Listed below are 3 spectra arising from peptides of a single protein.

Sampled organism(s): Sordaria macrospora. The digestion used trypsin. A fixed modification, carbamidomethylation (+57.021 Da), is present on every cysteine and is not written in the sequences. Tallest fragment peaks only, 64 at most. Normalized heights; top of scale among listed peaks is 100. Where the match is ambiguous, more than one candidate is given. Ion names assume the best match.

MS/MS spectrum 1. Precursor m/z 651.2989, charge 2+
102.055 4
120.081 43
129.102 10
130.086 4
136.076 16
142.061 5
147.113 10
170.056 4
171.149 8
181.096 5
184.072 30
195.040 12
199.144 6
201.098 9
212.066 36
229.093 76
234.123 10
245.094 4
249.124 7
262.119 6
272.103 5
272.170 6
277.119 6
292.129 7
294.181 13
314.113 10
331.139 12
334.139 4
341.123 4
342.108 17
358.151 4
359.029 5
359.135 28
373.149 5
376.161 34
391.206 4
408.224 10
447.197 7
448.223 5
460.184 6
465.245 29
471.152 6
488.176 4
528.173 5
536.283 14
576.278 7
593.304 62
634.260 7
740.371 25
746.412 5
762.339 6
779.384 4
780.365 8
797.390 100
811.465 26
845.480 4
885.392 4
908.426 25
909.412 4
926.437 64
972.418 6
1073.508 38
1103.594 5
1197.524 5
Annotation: 797.39: y8, 229.09: b2, 926.44: y9, 593.30: y6, 120.08: Imm-F, 1073.51: y10, 212.07: b2-NH3, 376.16: b3, 465.25: y4, 359.14: b3-NH3, 740.37: y7, 908.43: y9-H2O, 536.28: y5, 294.18: y2, 129.10: y1-H2O, 408.22: y3, 147.11: y1, 234.12: int. NF-CO, 201.10: a2, 780.37: y8-NH3, 249.12: int. FE-CO, 576.28: y6-NH3, 262.12: int. NF, 277.12: int. FE, 448.22: y4-NH3, 334.14: int. FEG, 488.18: b4-NH3, 909.41: y9-NH3, 358.15: b3-H2O, 130.09: y1-NH3, 102.06: Imm-E
Best candidate: NNFEGFGAGNFK (0.99)

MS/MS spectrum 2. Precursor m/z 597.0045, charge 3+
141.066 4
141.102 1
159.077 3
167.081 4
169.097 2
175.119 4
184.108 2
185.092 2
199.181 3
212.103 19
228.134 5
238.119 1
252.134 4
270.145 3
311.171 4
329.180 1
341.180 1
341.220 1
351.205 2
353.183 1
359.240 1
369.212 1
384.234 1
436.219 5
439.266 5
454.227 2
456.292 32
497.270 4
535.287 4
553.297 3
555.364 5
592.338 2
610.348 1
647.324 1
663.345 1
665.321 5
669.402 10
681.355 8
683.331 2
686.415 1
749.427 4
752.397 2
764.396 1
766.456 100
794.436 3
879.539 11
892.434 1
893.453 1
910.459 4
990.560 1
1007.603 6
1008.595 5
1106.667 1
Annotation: 766.46: y7, 456.29: y4, 212.10: b3-H2O, 879.54: y8, 669.40: y6, 1007.60: y9, 228.13: int. VQ, 665.32: b8-H2O, 439.27: y4-NH3, 555.36: y5, 175.12: y1, 910.46: b10, 311.17: int. PNV, 497.27: int. PATVQ, 749.43: y7-NH3, 167.08: int. PS-H2O, 252.13: int. PAT-H2O, 141.07: b2-H2O, 270.15: int. PAT, 553.30: int. PSPATV, 159.08: b2, 454.23: int. PSPAT, 185.09: int. PS, 169.10: int. AP, 683.33: b8, 764.40: b9-H2O, 353.18: int. APSP, 990.56: y9-NH3, 341.22: int. VQL, 329.18: int. TVQ, 1106.67: y10, 141.10: int. AP-CO, 369.21: int. PATV, 359.24: y3
Best candidate: ASAPSPATVQLPNVPLAR (0.99)

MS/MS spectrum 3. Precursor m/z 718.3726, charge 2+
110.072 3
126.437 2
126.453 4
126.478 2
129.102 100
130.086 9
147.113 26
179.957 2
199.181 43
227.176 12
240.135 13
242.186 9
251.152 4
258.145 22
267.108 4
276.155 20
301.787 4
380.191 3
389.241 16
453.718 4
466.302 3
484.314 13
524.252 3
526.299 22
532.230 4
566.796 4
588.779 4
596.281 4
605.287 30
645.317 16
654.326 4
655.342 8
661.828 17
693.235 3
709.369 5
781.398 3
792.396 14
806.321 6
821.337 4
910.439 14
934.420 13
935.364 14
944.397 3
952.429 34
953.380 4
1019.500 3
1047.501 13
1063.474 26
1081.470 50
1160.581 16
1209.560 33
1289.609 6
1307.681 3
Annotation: 129.10: y1-H2O, 1081.47: y8, 199.18: a2, 952.43: y7, 1209.56: y9, 605.29: y9(2+), 147.11: y1, 1063.47: y8-H2O, 526.30: y4, 258.15: y2-H2O, 276.16: y2, 661.83: y10(2+), 645.32: b10(2+), 1160.58: b9, 389.24: y3, 792.40: y6, 910.44: b7, 1047.50: b8, 934.42: y7-H2O, 484.31: b4, 227.18: b2, 130.09: y1-NH3, 242.19: int. LK, 655.34: y5, 1289.61: b10, 709.37: precursor-H2O(2+), 532.23: y8-H2O(2+), 596.28: y9-H2O(2+), 267.11: int. HE, 781.40: b6, 466.30: b4-H2O, 1019.50: a8, 110.07: Imm-H, 524.25: b8(2+), 380.19: int. EHL
Best candidate: LLKECHEHLEK (0.99)

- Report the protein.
  4-hydroxyphenylpyruvate dioxygenase (SMACR_02511, A0A8S8ZMY4).

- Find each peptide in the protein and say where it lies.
  LLKECHEHLEK (108-118), ASAPSPATVQLPNVPLAR (193-210), NNFEGFGAGNFK (386-397).

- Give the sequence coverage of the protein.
  41 of 413 residues (10%).